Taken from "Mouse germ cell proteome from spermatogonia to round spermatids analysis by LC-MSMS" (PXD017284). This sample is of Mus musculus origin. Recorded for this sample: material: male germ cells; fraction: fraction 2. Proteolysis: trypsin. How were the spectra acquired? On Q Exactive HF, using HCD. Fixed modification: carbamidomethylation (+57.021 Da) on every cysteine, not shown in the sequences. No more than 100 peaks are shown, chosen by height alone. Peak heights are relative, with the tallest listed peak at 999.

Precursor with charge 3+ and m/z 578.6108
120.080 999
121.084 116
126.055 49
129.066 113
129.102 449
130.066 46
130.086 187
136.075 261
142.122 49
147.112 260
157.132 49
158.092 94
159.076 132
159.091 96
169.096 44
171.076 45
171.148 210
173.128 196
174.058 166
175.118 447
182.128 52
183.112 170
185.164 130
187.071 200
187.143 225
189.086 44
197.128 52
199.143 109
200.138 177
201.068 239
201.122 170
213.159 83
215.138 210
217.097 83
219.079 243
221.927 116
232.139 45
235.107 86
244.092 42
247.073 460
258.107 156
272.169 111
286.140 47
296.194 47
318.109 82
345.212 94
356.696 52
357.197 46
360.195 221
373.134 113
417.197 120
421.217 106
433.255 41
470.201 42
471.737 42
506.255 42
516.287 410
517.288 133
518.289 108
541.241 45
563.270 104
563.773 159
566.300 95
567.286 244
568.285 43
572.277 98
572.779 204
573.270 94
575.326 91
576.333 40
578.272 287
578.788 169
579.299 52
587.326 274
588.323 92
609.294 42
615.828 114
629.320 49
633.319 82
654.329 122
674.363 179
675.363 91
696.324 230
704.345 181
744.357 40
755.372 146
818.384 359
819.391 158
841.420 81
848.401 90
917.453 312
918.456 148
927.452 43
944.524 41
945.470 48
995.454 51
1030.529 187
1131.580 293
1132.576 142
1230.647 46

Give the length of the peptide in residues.
Number of residues: 16.

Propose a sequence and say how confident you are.
MDAGEVTLVNHGSTFR 99%

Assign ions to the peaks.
[(175.118, "y1"), (567.286, "y5"), (704.345, "y6"), (818.384, "y7"), (917.453, "y8"), (1030.529, "y9"), (1131.580, "y10"), (566.300, "y10++"), (1230.647, "y11"), (615.828, "y11++"), (247.073, "b2"), (318.109, "b3"), (158.092, "y1-NH3"), (219.079, "a2"), (244.092, "int(DAG)"), (258.107, "int(AGE)"), (286.140, "int(GEV)"), (373.134, "int(DAGE)"), (120.080, "Imm-F"), (121.084, "Imm-F 13C"), (568.285, "y5 13C"), (819.391, "y7 13C"), (918.456, "y8 13C"), (1132.576, "y10 13C")]

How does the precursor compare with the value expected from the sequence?
A theoretical m/z of 578.6140 puts the error at -5.6 ppm.